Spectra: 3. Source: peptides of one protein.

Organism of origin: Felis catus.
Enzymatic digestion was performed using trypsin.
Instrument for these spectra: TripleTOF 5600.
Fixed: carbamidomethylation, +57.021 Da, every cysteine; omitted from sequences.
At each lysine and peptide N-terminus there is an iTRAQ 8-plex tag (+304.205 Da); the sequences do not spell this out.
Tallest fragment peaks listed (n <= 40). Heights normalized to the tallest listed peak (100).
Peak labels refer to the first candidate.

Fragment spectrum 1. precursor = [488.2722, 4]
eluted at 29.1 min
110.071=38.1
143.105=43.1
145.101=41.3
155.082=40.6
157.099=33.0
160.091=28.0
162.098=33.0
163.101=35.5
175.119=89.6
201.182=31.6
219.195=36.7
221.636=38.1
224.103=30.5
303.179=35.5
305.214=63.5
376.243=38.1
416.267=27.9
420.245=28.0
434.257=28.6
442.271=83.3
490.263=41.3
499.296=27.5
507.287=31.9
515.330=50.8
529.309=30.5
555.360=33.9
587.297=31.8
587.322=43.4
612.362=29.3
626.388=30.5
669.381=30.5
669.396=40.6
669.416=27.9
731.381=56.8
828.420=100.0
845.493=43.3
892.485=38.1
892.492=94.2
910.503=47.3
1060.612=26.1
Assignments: y1 +R 175.119, y4 +SLD 490.263, y5 +P 587.322, y7 +GS 731.381, y8 +P 828.420, b1 +H 442.271, b1++ 221.636, b2 +L 555.360, b4 +GG 669.396, b7 +PGS 910.503, b7-H2O 892.492, GP internal 155.082, immonium H 110.071, whole tag 305.214
Interpretation: HLGGPGSVIPGSPSLDR (99%)

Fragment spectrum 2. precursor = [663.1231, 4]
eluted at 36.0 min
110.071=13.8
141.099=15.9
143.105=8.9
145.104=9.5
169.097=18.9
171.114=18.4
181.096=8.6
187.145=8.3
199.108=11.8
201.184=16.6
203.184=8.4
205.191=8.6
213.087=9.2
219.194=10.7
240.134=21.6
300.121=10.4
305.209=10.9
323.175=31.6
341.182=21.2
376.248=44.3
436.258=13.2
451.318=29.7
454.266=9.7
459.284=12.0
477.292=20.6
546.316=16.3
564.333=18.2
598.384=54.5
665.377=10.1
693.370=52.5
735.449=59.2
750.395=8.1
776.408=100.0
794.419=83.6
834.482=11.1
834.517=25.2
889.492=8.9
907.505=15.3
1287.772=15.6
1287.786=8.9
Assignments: y1 +K 451.318, y2 +F 598.384, y3 +H 735.449, y4 +V 834.517, y9 1287.772, b1 +A 376.248, b2 +T 477.292, b3 +S 564.333, b4 +E 693.370, b5 +T 794.419, b6 +L 907.505, b2-H2O 459.284, b3-H2O 546.316, b5-H2O 776.408, b6-H2O 889.492, a4 665.377, PA internal 169.097, PT-CO internal 171.114, PT-H2O internal 181.096, PT internal 199.108, DP internal 213.087, PAA internal 240.134, TPAA internal 341.182, PAATI internal 454.266, immonium H 110.071
Interpretation: ATSETLAADPTPAATIVHFK (99%)

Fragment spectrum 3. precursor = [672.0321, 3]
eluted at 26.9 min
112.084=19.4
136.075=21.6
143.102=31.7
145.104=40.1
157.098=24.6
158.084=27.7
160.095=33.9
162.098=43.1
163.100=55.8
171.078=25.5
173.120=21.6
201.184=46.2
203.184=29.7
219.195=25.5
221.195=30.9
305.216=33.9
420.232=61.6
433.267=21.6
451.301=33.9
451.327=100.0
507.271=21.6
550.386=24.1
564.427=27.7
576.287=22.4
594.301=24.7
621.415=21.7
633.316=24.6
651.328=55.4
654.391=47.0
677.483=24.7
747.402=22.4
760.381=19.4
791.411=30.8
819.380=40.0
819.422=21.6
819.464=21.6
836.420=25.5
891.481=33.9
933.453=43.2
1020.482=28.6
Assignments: y1 +K 451.327, y3 +LL 677.483, b1 +D 420.232, b2 +S 507.271, b3 +S 594.301, b4 +G 651.328, b6 +PA 819.422, b7 +N 933.453, b8 +S 1020.482, b3-H2O 576.287, b4-H2O 633.316, a6 791.411
Interpretation: DSSGPANSTTDLLK (99%)

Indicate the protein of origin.
Tensin 1 (TNS1, A0ABI7Y9K7).